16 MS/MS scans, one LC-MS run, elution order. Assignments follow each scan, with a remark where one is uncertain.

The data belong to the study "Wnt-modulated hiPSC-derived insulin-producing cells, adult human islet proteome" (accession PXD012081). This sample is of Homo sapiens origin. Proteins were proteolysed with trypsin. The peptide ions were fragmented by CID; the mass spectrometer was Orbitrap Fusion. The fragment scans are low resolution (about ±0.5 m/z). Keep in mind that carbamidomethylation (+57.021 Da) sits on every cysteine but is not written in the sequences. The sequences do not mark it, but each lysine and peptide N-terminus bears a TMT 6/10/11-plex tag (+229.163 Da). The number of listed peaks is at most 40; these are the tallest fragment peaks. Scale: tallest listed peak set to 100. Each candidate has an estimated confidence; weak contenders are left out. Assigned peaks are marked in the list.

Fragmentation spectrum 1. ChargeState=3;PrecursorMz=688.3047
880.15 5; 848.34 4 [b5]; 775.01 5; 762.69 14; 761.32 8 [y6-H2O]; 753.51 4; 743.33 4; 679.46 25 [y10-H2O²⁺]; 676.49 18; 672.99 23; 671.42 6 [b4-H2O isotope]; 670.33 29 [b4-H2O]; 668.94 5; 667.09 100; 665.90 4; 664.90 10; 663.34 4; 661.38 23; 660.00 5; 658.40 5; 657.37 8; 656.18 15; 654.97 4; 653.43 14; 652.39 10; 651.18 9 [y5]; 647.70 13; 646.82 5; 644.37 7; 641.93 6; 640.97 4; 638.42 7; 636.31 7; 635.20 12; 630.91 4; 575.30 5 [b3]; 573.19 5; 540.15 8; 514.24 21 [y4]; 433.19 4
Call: SEELCM[Oxidation]ECQHPNQR, probability 0.90
Modified residues: oxidation on M6
Elemental formula: C78[13C]4H132N25[15N]O30S3

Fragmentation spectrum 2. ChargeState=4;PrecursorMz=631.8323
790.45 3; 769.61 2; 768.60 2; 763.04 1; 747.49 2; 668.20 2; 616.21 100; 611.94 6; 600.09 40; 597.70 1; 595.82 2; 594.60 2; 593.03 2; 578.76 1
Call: RPLEM[Oxidation]EQQQAYRPEM[Oxidation]K, probability 0.60

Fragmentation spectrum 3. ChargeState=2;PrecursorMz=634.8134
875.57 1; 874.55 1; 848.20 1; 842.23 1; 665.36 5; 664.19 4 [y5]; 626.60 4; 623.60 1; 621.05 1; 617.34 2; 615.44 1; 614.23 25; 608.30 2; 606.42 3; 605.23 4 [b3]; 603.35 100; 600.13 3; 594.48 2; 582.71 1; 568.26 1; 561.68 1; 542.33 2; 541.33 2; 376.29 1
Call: LM[Oxidation]DLECSR, probability 0.60

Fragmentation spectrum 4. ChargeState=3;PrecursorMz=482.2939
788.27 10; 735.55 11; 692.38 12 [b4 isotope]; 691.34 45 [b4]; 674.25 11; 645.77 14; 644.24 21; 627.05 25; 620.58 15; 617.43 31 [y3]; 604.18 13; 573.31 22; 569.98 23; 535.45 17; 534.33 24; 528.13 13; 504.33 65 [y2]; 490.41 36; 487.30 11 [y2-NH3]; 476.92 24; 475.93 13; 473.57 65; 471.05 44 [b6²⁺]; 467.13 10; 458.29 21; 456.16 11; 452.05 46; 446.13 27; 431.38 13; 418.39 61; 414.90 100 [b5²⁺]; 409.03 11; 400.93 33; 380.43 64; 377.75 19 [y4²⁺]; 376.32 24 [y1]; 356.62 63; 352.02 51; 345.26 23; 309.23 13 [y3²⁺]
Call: NLYAHIQK, probability 0.99
Modified residues: only the fixed ones
Elemental formula: C61[13C]8H111N15[15N]2O16

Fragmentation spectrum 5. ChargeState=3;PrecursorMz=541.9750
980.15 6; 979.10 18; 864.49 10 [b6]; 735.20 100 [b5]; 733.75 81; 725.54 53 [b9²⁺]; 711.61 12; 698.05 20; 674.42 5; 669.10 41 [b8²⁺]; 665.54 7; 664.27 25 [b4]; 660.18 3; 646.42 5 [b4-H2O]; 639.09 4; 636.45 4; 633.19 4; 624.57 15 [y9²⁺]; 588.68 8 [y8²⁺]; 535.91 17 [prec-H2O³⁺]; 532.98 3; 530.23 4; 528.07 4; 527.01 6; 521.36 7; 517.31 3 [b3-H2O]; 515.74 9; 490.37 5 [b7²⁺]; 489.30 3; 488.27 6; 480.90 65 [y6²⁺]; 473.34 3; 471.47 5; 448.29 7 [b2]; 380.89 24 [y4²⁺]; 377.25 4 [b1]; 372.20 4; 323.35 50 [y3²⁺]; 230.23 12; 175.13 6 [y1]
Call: FASEAEDKIR, probability 0.99
Modified residues: only the fixed ones
Elemental formula: C66[13C]8H120N16[15N]2O22

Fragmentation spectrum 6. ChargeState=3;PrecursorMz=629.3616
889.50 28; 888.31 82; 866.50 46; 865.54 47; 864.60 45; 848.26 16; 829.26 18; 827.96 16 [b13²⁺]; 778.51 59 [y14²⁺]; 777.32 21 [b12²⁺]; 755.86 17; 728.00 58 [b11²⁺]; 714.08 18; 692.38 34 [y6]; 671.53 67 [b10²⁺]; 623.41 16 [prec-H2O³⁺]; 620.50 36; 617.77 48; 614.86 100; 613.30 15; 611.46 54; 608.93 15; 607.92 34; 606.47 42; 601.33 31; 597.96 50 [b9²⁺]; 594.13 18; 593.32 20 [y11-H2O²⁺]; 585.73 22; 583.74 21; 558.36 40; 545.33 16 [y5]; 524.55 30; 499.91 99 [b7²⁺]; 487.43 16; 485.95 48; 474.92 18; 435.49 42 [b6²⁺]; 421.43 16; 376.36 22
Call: TPVRGEEPVFIVTGR, probability 0.99
Modified residues: only the fixed ones
Elemental formula: C82[13C]4H141N22[15N]O24

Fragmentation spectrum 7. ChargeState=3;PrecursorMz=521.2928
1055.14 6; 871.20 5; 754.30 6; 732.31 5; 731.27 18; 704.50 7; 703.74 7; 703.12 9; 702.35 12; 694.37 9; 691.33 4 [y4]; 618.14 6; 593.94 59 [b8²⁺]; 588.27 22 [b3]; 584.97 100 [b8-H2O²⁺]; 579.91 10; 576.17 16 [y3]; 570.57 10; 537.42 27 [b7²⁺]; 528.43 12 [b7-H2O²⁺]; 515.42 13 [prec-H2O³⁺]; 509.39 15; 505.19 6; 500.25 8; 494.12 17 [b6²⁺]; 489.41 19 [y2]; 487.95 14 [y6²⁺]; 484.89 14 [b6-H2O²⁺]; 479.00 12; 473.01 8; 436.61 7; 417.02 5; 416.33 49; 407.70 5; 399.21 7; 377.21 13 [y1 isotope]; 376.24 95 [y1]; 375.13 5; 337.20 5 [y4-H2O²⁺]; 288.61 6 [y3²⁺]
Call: EQTPWDSIK, probability 0.99
Modified residues: only the fixed ones
Elemental formula: C65[13C]8H114N14[15N]2O21

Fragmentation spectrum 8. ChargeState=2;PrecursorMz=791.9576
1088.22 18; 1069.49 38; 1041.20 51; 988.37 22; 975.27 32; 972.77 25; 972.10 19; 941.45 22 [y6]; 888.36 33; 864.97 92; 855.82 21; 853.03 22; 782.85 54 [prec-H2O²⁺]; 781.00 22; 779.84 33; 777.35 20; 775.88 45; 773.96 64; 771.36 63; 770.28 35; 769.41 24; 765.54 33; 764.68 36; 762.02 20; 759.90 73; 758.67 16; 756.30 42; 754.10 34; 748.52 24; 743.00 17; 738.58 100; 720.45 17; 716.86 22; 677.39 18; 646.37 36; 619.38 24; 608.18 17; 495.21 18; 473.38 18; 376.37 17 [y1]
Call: DVVVSVEYSK, probability 0.90
Modified residues: only the fixed ones
Elemental formula: C66[13C]8H121N13[15N]2O22

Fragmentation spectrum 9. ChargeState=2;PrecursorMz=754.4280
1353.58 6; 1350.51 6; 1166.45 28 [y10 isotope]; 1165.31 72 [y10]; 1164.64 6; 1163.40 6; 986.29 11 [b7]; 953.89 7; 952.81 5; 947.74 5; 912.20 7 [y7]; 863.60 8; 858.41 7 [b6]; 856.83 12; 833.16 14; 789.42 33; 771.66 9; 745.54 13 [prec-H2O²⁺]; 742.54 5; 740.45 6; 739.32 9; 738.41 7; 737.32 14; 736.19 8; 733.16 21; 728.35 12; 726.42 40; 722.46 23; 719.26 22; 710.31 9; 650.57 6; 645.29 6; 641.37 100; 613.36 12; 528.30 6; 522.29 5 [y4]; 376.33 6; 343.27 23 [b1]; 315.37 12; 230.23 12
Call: LPGVYVQPSYR, probability 0.90
Modified residues: only the fixed ones
Elemental formula: C68[13C]4H111N16[15N]O18

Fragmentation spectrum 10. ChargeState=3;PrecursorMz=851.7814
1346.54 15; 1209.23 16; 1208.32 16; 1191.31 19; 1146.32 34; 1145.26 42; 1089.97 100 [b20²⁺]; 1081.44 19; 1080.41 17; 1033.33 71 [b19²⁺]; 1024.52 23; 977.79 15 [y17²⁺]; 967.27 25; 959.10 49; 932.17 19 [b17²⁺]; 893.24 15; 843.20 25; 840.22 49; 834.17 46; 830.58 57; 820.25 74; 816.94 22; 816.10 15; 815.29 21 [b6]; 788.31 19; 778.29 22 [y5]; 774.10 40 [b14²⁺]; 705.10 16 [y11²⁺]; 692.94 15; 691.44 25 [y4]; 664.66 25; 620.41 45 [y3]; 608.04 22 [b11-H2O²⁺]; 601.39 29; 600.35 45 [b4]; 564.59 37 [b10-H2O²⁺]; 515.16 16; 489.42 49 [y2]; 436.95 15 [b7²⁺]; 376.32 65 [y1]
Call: SSPVSQGSSVSLNSNDSAMLK, probability 0.99
Modified residues: only the fixed ones
Elemental formula: C100[13C]8H183N27[15N]2O39S

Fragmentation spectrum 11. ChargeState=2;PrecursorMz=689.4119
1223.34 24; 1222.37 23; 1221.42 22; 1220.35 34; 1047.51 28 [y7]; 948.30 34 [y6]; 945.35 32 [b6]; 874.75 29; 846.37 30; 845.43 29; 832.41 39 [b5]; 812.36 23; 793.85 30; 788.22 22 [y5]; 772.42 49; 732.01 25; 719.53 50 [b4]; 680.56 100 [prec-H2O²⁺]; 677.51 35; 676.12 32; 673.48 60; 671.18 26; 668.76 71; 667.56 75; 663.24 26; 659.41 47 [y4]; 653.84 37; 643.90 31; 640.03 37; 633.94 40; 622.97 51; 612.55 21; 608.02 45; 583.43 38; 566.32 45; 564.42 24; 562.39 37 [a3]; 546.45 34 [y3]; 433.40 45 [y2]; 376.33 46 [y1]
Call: TVCELLGK, probability 0.99
Modified residues: only the fixed ones
Elemental formula: C55[13C]8H110N12[15N]2O17S

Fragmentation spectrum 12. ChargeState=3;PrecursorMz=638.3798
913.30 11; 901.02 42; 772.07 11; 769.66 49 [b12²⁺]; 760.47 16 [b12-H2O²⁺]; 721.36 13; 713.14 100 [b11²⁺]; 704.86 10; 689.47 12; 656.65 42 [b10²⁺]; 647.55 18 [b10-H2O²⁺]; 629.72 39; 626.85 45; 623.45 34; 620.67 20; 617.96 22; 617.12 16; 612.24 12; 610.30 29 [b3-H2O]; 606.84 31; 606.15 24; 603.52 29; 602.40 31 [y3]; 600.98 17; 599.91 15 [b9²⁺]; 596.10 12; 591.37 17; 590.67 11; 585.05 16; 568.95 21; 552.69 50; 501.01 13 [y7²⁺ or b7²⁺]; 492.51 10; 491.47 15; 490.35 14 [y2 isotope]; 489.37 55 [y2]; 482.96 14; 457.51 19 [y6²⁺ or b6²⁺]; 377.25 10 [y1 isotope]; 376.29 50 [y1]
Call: HNFPTSSPTLLIK, probability 0.98
Modified residues: only the fixed ones
Elemental formula: C83[13C]8H147N19[15N]2O23

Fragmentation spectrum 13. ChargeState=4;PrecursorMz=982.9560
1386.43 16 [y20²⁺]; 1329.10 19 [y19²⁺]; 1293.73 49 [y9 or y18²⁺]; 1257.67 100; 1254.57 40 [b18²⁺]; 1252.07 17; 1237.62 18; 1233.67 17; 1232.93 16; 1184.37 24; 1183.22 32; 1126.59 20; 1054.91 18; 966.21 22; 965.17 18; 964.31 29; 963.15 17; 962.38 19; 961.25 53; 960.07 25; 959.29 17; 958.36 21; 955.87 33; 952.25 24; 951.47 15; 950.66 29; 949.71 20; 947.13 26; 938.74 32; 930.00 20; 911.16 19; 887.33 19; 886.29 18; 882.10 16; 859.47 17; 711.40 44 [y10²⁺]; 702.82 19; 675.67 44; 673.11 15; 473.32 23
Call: GTECSFSCNAGEFLDMKDQSCKPCAEGR, probability 0.90
Modified residues: only the fixed ones
Elemental formula: C153[13C]12H261N42[15N]3O55S5

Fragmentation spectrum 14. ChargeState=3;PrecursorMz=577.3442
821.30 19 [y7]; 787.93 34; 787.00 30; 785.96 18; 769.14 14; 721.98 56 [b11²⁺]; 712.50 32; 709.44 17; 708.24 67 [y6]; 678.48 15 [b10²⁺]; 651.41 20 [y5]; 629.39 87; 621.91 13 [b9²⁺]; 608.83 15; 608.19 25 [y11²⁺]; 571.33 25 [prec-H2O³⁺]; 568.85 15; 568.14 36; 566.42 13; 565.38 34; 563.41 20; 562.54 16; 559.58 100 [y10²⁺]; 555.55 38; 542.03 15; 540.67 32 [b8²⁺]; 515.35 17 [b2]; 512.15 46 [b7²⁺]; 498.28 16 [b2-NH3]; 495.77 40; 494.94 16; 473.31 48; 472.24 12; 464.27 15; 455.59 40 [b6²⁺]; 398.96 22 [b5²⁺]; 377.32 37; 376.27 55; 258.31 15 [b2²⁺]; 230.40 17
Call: REPPSLLGYLSLR, probability 0.99
Modified residues: only the fixed ones
Elemental formula: C76[13C]4H133N20[15N]O21

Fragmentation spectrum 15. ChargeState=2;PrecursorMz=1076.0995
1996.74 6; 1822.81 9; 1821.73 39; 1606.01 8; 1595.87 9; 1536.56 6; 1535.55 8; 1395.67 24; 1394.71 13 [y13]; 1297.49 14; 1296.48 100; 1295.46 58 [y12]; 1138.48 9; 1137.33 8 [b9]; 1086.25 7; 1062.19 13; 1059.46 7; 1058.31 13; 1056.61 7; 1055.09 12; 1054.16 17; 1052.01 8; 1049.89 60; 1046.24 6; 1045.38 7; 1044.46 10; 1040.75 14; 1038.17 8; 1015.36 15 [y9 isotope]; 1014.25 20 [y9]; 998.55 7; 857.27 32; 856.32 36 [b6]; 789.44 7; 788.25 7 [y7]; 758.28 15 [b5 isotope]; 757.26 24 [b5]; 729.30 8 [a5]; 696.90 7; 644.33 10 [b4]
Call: TPESIVPIAPELQPSTSR, probability 0.90
Modified residues: only the fixed ones
Elemental formula: C92[13C]4H160N23[15N]O31

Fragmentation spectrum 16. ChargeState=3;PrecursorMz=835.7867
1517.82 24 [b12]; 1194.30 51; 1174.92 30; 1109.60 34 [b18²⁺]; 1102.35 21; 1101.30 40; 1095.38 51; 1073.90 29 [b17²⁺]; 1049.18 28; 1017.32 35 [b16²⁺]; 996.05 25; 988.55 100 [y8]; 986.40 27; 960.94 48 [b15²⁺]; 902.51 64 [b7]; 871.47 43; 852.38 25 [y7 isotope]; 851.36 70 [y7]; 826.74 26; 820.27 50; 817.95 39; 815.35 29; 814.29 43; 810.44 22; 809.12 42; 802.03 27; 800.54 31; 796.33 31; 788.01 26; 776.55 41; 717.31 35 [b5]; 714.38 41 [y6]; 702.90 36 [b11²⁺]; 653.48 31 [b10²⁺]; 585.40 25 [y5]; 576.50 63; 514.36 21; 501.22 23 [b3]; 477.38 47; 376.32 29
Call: DGVSEGQFQQVLHHELLAIR, probability 0.99
Modified residues: only the fixed ones
Elemental formula: C108[13C]4H178N31[15N]O33